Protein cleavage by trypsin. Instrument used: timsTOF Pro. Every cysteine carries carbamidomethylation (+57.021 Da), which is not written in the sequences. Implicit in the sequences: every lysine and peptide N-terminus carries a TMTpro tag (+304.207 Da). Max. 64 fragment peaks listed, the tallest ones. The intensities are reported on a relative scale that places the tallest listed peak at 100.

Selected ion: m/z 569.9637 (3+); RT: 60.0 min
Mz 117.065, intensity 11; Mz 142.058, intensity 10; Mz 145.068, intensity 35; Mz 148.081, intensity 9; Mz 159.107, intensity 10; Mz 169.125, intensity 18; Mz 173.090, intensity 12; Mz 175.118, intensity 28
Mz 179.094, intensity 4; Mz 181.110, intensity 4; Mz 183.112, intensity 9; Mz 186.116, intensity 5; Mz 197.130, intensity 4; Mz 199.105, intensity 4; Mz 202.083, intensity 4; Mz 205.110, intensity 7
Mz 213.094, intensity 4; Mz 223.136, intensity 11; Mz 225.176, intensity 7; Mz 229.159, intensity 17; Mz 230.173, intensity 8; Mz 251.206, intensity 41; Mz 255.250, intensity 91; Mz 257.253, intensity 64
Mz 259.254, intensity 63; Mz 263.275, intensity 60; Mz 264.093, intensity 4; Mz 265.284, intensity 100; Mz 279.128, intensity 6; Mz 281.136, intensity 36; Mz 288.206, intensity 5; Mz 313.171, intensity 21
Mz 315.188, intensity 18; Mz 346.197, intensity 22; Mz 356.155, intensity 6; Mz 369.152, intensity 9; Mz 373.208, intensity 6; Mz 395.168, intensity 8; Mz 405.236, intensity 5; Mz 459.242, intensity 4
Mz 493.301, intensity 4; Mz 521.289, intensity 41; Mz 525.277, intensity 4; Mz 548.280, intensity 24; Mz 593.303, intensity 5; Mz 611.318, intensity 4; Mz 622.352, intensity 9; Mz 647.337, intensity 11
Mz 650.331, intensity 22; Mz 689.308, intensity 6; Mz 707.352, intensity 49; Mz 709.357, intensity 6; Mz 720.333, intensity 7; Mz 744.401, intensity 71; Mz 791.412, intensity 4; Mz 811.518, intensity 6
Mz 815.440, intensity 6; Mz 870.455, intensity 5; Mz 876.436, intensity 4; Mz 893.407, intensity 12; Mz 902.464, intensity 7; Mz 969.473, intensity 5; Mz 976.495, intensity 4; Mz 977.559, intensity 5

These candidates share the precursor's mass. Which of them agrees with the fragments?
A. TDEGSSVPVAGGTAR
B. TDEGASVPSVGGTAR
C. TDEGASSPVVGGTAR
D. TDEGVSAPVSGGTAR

The answer is D.

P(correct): 99%
Fragment assignments: 175.118 = y(1), 202.083 = internal SGG, 493.301 = a(2), 521.289 = b(2), 548.280 = y(6), 647.337 = y(7), 650.331 = b(3), 707.352 = b(4), 744.401 = y(8), 815.440 = y(9), 902.464 = y(10)